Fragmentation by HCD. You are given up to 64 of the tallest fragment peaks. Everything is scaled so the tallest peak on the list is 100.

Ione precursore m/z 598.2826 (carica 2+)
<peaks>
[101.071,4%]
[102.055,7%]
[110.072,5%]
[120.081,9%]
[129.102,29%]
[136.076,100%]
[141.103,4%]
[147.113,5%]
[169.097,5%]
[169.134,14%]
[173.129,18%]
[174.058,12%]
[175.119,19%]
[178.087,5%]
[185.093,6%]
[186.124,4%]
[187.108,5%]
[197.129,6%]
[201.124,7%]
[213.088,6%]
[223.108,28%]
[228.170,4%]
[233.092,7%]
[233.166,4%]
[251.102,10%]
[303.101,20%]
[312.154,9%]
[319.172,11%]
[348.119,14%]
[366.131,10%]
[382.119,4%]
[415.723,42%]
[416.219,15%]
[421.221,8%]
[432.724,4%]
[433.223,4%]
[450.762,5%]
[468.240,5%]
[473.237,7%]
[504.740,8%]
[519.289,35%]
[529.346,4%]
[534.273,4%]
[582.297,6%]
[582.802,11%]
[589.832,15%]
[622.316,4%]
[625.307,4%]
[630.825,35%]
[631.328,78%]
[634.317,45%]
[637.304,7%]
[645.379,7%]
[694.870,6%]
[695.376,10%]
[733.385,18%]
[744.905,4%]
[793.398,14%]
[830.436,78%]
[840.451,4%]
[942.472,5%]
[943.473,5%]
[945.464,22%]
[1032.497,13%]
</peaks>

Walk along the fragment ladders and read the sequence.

The precursor is at m/z 598.2826, its charge is 2+, and its neutral mass is 1194.551 Da.

Series: y; read from: C-terminus; start: water plus a proton (19.018):
y1 175.119: +156.101 = R
y 519.289: +344.170 = unidentified residues
y 634.317: +115.028 = D
y 733.385: +99.068 = V
y 830.436: +97.051 = P
y 945.464: +115.028 = D
y 1032.497: +87.033 = S
From the final y ion to the full peptide (MH+): 163.06 = Y

In the b series, reading runs from the N-terminus and begins at a proton (1.007):
b2 251.102: +250.095 = maybe S + Y; order not shown
b3 366.131: +115.029 = D

Putting the steps together: YSDPVD[344.170]R. This is not a full sequence.

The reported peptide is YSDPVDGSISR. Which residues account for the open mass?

GSIS accounts for the 344.170 gap (calc. 344.170).
Total: 1194.552 Da calculated, 1194.551 Da from the precursor.

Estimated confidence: 0.99
Ion assignments: 136.076 is Y immonium | 830.436 is y8 | 634.317 is y6 | 415.723 is y8++ | 519.289 is y5 | 223.108 is a2 | 945.464 is y9 | 175.119 is y1 | 173.129 is int(SI-CO) | 733.385 is y7 | 169.134 is int(PV-CO) | 348.119 is b3-H2O | 1032.497 is y10 | 251.102 is b2 | 366.131 is b3 | 312.154 is int(DPV) | 201.124 is int(SI) | 233.092 is b2-H2O | 473.237 is y9++ | 185.093 is int(DP-CO) | 213.088 is int(DP) | 197.129 is int(PV)